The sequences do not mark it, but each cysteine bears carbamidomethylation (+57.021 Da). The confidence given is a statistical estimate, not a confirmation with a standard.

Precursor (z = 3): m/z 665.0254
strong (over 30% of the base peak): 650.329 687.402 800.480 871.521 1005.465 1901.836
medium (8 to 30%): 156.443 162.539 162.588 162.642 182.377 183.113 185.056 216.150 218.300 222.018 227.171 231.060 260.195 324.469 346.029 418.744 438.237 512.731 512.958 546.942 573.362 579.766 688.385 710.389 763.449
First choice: DDSTLHPIGSVALNLAEIK [90%]
Mass error: +0.8 ppm | Share of listed intensity explained: 40% | Precursor neutral mass: 1992.054 Da | Residues whose order the peaks leave open: S3-V11, L15-E17, I18-K19
Marked peaks: y2 (260.195) | y5 (573.362) | y6 (687.402) | y7 (800.480) | y8 (871.521) | b2 (231.060) | b10-H2O (1005.465)

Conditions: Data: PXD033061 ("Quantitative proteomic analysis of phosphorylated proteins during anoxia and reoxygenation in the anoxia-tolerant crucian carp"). Material from Carassius carassius was analysed. Recorded for this sample: material: brain; extract: phosphopeptides (TiO2 enrichment). Proteolysis: trypsin. Instrument: Q Exactive.